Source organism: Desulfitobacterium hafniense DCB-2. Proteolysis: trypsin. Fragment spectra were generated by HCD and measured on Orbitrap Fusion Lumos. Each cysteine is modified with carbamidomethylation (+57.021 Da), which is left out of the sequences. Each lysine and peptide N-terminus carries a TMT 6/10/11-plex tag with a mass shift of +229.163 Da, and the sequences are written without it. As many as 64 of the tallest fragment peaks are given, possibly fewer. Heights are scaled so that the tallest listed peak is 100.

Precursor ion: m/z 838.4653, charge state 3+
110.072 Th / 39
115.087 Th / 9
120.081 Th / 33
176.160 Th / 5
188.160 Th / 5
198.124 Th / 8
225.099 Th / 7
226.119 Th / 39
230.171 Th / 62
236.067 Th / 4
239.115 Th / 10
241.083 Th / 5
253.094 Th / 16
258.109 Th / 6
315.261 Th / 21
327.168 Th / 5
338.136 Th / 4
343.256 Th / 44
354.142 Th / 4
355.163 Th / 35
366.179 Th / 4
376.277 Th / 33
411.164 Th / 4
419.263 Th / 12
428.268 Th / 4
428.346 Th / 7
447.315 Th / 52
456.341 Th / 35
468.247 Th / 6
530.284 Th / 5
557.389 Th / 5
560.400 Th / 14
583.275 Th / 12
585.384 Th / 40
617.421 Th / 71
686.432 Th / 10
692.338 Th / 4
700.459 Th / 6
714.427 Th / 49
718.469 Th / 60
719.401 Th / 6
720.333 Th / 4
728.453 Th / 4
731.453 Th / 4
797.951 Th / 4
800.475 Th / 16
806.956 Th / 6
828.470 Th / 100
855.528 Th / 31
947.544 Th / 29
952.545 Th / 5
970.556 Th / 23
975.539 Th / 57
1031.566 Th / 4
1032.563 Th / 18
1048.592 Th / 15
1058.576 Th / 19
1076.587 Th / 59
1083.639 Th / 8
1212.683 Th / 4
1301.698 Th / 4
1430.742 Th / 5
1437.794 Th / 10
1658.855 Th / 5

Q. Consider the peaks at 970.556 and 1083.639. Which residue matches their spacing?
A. Gap: 113.083 | Match: leucine or isoleucine (L/I) | Residue mass: 113.084

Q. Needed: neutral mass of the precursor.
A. 2512.374 Da, where the mass equals 3 times (m/z − 1.00728).

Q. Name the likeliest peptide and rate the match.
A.
#1 LIEENFTPQEIDHTGIAK, confident

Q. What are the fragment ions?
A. y1 376.28, y2 447.32, y3 560.40, y4 617.42, y5 718.47, y6 855.53, y6(2+) 428.27, y7 970.56, y8 1083.64, y9 1212.68, y11 1437.79, y11(2+) 719.40, b1 343.26, b2 456.34, b3 585.38, b4 714.43, b5 828.47, b6 975.54, b7 1076.59, b9 1301.70, b10 1430.74, b12 1658.86, y5-H2O 700.46, y6-H2O(2+) 419.26, y7-H2O 952.55, b7-H2O 1058.58, a1 315.26, a2 428.35, a3 557.39, a4 686.43, a5 800.48, a6 947.54, a7 1048.59, int. PQ-CO 198.12, int. DH-CO 225.10, int. PQ 226.12, int. HT 239.12, int. DH 253.09, int. QE 258.11, int. TPQ 327.17, int. DHT 354.14, int. PQE 355.16, int. IDH 366.18, int. DHTG 411.16, int. PQEI 468.25, int. PQEID 583.28, int. PQEIDH 720.33, H immonium 110.07, F immonium 120.08, tag ion 230.17

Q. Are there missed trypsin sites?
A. None.

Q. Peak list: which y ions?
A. y1, y2, y3, y4, y5, y6, y7, y8, y9 and y11.